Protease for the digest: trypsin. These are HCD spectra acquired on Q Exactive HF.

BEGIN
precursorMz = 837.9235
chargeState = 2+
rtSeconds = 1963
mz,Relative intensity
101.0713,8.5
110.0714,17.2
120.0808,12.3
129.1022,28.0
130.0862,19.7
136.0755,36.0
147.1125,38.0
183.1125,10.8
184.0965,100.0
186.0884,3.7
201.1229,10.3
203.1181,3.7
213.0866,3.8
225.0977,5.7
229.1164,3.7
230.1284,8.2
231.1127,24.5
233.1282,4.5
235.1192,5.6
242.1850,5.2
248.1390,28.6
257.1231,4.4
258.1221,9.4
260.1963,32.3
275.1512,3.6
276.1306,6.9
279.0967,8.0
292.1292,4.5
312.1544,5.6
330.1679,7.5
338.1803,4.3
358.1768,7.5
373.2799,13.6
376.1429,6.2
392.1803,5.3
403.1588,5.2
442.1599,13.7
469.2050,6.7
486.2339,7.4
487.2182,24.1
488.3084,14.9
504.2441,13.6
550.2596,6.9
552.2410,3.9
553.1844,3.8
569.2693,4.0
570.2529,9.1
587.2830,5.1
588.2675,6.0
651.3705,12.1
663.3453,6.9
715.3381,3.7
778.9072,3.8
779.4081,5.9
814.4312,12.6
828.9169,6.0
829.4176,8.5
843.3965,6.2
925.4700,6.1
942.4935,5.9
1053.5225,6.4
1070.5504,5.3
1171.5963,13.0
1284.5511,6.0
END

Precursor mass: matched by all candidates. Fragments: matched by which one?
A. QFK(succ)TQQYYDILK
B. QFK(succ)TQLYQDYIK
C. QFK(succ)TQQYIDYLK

Answer: A

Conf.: very high, 99%
Assignments:
101.0713,a1
120.0808,immonium F
129.1022,y1-H2O
130.0862,y1-NH3
136.0755,immonium Y
147.1125,y1
201.1229,internal DI-CO
229.1164,internal DI
242.1850,y2-H2O
248.1390,a2
257.1231,internal QQ
258.1221,b2-H2O
260.1963,y2
276.1306,b2
279.0967,internal YD
292.1292,internal QY
312.1544,internal K(succ)T-H2O
330.1679,internal K(succ)T
373.2799,y3
392.1803,internal YDI
442.1599,internal YYD
486.2339,b3-H2O
487.2182,b3-NH3
488.3084,y4
504.2441,b3
587.2830,b4-H2O
588.2675,b4-NH3
651.3705,y5
715.3381,b5-H2O
814.4312,y6
828.9169,precursor-H2O++
829.4176,precursor-H2O++ iso1
843.3965,b6-H2O
925.4700,y7-NH3
942.4935,y7
1053.5225,y8-NH3
1070.5504,y8
1171.5963,y9
1284.5511,b9-H2O